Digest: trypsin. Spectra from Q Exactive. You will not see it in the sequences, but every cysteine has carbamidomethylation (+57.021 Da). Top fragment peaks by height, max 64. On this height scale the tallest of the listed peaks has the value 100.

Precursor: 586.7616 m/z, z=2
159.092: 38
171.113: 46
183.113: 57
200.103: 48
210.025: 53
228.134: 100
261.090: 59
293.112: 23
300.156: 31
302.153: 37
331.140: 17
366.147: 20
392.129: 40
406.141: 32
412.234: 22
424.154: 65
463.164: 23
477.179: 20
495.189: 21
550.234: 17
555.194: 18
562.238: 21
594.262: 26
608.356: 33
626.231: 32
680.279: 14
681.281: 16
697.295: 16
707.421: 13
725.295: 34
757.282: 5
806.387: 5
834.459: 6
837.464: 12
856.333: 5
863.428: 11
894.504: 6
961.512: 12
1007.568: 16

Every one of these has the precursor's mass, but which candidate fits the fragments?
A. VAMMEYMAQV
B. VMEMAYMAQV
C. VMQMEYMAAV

Option A, VAMMEYMAQV. Matching the b and y ions to the spectrum gives 5 for A, 3 for B and 0 for C.

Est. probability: 0.99
Marked peaks:
171.113	b2
228.134	y2-H2O
300.156	y3-NH3
302.153	b3
562.238	b5
594.262	y5-NH3
725.295	b6
856.333	b7